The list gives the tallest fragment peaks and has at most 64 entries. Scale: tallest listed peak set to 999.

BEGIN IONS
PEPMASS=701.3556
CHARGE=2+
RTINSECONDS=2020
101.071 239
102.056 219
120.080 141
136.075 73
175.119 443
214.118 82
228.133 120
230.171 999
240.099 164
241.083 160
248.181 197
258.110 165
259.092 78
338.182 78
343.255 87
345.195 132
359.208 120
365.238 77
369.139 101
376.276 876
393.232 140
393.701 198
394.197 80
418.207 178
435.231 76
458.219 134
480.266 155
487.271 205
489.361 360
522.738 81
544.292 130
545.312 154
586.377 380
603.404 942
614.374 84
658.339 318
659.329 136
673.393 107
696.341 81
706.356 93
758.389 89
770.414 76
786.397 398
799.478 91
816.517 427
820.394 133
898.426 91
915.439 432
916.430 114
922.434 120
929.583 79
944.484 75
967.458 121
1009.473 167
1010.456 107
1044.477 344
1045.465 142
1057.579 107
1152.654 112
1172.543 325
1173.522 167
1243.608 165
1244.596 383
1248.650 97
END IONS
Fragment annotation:
102.056 immonium E
120.080 immonium F
136.075 immonium Y
175.119 y(1)
230.171 cleaved tag
338.182 y(2)
365.238 a(1)
393.232 b(1)
418.207 y(3)-NH3
435.231 y(3)
480.266 b(2)
696.341 y(5)
706.356 b(4)
820.394 b(5)
922.434 y(7)
967.458 b(6)
1009.473 y(8)
Peptide: (tmt)-YSPENFPYR
Assignment confidence: very high
Mods: a TMT 6/10/11-plex tag on the N-terminus
Molecular formula: C63[13C]4H93N14[15N]O18
Explained intensity: 25%
Backbone bonds with an ion: 7 of 8
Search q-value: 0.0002
Protein: Tubulin-specific chaperone cofactor E-like protein (Tbcel, Q5PQJ7)
Neutral mass: 1400.697 Da
Order not fixed by the main ion series: P3-E4

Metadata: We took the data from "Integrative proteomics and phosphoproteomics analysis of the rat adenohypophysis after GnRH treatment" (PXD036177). Sample: Rattus norvegicus. Experimental condition: material: adenohypophysis; multiplexed conditions: negative control and GnRH (gonadorelin) treated. The proteins had been digested by trypsin. MS instrument: Q Exactive HF | fragmentation: HCD.